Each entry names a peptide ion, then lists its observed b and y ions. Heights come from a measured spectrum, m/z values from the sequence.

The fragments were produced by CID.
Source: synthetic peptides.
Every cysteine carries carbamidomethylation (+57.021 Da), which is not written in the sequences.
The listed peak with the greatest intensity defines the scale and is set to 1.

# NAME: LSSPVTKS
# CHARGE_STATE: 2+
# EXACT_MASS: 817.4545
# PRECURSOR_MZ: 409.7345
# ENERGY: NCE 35
Mass,height,annotation
201.123,0.41,b2
234.145,0.03,y2
266.160,0.06,y5++
288.155,0.06,b3
309.676,0.29,y6++
335.193,0.09,y3
357.213,0.18,b7++
434.261,0.06,y4
484.277,0.21,b5
531.314,0.71,y5
585.324,0.09,b6
618.346,1.00,y6
705.378,0.21,y7
713.419,0.06,b7

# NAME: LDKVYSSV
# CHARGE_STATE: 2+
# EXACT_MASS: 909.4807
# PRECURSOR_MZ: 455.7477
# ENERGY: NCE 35
Mass,height,annotation
205.118,0.31,y2
228.644,0.01,b4++
229.118,0.36,b2
292.150,0.40,y3
353.692,0.03,b6++
357.213,0.18,b3
397.208,0.21,b7++
399.206,0.14,y7++
554.282,0.15,y5
619.345,0.93,b5
682.377,1.00,y6
706.377,0.42,b6
793.409,0.71,b7
797.404,0.42,y7

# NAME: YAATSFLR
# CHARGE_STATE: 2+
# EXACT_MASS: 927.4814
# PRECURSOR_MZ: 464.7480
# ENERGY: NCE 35
Mass,height,annotation
175.119,0.02,y1
235.108,0.46,b2
261.655,0.02,y4++
288.203,0.02,y2
306.145,0.14,b3
407.193,0.07,b4
435.271,0.07,y3
494.225,0.02,b5
522.303,0.20,y4
623.351,0.32,y5
694.388,1.00,y6
754.377,0.01,b7
765.425,0.08,y7

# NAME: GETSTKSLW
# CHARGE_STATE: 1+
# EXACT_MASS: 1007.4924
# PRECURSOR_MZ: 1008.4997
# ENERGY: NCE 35
Mass,height,annotation
405.213,0.02,y3
476.199,0.09,b5
533.308,0.08,y4
604.294,0.12,b6
634.356,0.07,y5
691.326,0.31,b7
721.388,0.05,y6
804.410,1.00,b8
822.436,0.19,y7